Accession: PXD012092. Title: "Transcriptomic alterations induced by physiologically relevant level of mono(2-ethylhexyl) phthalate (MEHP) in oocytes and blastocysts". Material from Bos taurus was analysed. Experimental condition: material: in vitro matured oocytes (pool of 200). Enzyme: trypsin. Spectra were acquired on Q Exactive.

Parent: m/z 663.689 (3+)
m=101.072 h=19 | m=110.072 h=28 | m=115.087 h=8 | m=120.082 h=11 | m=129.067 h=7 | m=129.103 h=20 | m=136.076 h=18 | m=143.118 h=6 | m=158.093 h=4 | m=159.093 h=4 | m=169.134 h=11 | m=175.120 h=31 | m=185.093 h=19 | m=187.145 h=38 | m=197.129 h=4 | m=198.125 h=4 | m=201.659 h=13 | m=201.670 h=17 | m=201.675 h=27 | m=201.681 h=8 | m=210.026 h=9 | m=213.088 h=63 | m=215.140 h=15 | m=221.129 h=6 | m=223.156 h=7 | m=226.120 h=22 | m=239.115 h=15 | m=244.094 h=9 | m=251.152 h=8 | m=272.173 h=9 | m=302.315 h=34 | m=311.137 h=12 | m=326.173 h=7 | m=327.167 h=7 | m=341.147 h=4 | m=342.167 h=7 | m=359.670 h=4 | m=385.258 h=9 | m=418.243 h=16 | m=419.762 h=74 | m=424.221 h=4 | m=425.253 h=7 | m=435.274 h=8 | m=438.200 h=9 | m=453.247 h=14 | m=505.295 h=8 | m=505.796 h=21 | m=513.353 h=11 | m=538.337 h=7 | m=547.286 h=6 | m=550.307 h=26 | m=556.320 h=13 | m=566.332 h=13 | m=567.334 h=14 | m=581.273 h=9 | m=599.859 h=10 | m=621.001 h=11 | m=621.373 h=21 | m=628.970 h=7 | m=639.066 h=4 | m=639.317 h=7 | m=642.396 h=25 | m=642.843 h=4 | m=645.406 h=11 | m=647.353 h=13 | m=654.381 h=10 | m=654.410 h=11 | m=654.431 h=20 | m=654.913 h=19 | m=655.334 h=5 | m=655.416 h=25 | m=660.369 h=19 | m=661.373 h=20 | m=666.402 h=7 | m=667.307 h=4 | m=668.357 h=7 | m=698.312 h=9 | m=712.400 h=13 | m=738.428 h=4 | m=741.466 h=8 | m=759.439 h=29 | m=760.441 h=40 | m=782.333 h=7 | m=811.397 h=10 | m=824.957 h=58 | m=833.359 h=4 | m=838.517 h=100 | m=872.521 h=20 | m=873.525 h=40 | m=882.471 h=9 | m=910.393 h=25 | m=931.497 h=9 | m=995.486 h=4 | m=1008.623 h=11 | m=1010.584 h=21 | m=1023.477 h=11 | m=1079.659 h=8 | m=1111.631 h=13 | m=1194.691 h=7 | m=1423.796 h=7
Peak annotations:
ion	m/z
y1 +R	175.120
y2 +P	272.173
y3 +L	385.258
y4 +K	513.353
y5 +E	642.396
y6 +V	741.466
y7 +P	838.517
y7++	419.762
y9 +GI	1008.623
y10 +A	1079.659
y11 +D	1194.691
y13 +TQ	1423.796
y13++	712.400
y15++ +PQ	824.957
y16++ +D	882.471
y17+++ +P	621.001
b2 +GA	129.067
b3 +P	226.120
b4 +D	341.147
b5 +P	438.200
b7 +QT	667.307
b9 +QD	910.393
y1-NH3	158.093
a2	101.072
a3	198.125
int. DAG	244.094
int. PVE	326.173
int. PQT	327.167
Rank 1: GAPDPQTQDAGIPVEKLPR
Match confidence: 0.99
PTMs: none
Formula: C86H141N25O29
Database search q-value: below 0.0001
Protein: NAD-dependent protein deacylase sirtuin-5, mitochondrial (SIRT5, Q3ZBQ0)
Protein positions: 188-206
Taxon: Bos taurus
Order taken from the database: G1-A2, G11-I12